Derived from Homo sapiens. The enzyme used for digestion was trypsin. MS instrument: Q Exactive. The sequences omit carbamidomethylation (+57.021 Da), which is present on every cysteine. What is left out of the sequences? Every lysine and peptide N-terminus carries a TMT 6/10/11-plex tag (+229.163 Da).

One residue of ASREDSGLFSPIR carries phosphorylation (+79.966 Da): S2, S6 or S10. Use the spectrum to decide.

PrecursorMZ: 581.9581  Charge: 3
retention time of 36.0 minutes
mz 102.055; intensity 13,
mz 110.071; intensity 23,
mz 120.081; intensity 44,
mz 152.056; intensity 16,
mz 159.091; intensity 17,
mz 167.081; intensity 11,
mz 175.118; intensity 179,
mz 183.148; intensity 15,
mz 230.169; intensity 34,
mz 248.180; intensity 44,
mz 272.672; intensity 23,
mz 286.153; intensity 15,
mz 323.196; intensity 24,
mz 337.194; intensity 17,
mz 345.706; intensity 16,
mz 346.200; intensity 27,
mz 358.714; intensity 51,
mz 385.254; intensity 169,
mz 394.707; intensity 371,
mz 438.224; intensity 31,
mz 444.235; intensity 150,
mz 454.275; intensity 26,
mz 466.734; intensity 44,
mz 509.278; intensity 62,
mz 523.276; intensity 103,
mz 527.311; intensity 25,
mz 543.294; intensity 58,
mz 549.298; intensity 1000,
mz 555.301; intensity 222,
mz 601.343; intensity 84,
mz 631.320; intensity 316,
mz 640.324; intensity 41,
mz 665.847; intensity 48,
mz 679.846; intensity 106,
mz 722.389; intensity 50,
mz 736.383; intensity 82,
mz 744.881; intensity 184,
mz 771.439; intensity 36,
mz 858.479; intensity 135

Placement on S10 fits b6++ at 438.224, b7++ at 466.734 and b8++ at 523.276; placement on S6 does not. b5++ at 394.707, b7++ at 466.734 and b8++ at 523.276: consistent with S10, not with S2. The answer is S10, corresponding to ASREDSGLFS[+79.9663]PIR.

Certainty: near certain, 99%
Peak assignments: immonium E at 102.06; immonium F at 120.08; y1+ at 175.12; tag ion at 230.17; b3++ at 272.67; b4++ at 337.19; y3+ at 385.25; b5++ at 394.71; b6++ at 438.22; y4-H3PO4+ at 454.28; b7++ at 466.73; b8++ at 523.28; b3-NH3+ at 527.31; precursor-H3PO4+++ at 549.30; y5-H3PO4+ at 601.34; b10-H3PO4++ at 631.32; b11-H3PO4++ at 679.85; b12-H3PO4++ at 736.38; y8-H3PO4+ at 858.48